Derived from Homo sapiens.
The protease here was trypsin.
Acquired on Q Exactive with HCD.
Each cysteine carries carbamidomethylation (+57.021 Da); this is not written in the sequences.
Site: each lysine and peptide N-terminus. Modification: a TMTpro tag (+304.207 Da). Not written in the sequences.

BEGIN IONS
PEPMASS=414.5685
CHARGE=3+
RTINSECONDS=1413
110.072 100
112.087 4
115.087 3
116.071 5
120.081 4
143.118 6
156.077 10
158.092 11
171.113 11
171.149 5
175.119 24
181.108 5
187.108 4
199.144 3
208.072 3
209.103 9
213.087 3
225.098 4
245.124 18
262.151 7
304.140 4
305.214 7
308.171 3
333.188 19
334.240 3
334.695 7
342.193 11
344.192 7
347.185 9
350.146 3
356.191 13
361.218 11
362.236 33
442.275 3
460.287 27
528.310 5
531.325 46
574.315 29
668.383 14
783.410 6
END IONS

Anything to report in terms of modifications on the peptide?
Yes, the following: deamidation on N3.

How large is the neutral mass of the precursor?
1240.684 Da, calculated as (m/z − 1.00728) × 3.

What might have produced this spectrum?
GPN(+0.98)HAVVSR
Estimated confidence: 0.99

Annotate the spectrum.
y1 at 175.119, y2 at 262.151, y3 at 361.218, y4 at 460.287, y5 at 531.325, y6 at 668.383, y6 2+ at 334.695, y7 at 783.410, b1 at 362.236, b3 at 574.315, b4 2+ at 356.191, y1-NH3 at 158.092, y2-NH3 at 245.124, y3-NH3 at 344.192, y4-H2O at 442.275, b4-H2O 2+ at 347.185, a1 at 334.240, internal-AV-CO at 143.118, internal-AV at 171.113, internal-VV-CO at 171.149, internal-HA-CO at 181.108, internal-VS at 187.108, internal-VV at 199.144, internal-HA at 209.103, internal-PN(+0.98) at 213.087, internal-HAV at 308.171, internal-PN(+0.98)H at 350.146, imm H at 110.072, imm R-NH3 at 112.087, tag ion at 305.214

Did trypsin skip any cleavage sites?
None were missed.

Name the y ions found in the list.
y1, y2, y3, y4, y5, y6 and y7.

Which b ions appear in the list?
b1, b3 and b4.